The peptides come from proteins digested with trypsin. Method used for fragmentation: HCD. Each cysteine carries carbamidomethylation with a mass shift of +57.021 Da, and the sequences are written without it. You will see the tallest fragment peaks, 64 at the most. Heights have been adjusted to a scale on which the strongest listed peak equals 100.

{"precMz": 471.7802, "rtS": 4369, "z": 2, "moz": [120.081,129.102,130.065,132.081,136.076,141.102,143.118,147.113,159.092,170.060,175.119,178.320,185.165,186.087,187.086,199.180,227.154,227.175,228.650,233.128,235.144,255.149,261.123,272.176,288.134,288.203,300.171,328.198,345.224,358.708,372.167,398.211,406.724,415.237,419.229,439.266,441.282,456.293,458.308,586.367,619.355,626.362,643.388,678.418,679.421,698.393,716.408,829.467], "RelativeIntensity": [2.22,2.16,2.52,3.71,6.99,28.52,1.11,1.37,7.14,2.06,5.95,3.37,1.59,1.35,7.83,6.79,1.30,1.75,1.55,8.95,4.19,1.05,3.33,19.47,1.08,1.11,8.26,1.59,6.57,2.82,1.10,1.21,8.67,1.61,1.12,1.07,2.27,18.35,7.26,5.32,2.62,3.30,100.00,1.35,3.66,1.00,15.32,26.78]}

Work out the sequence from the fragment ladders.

The precursor at m/z 471.7802 with charge 2+ has a neutral mass of 941.546 Da.

In the y series, reading runs from the C-terminus and begins at water plus a proton (19.018):
y1 175.119: +156.101 = R
y2 288.203: +113.084 = L/I
y3 345.224: +57.021 = G
y4 458.308: +113.084 = L/I
y5 586.367: +128.059 = Q
y6 643.388: +57.021 = G
y7 829.467: +186.079 = W
The last y ion falls 113.09 short of MH+, which corresponds to L/I

Calculated mass 941.545 Da; matched peptide LWGQLGIR. Caveat: nothing in these steps tells L from I.

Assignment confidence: 99%
Labelled peaks: 175.119 = y1 +R | 288.203 = y2 +I | 345.224 = y3 +G | 458.308 = y4 +L | 586.367 = y5 +Q | 643.388 = y6 +G | 829.467 = y7 +W | 415.237 = y7^2 | 300.171 = b2 +LW | 328.198 = y3-NH3 | 441.282 = y4-NH3 | 626.362 = y6-NH3 | 406.724 = y7-NH3^2 | 272.176 = a2 | 186.087 = internal GQ | 372.167 = internal WGQ | 159.092 = immonium W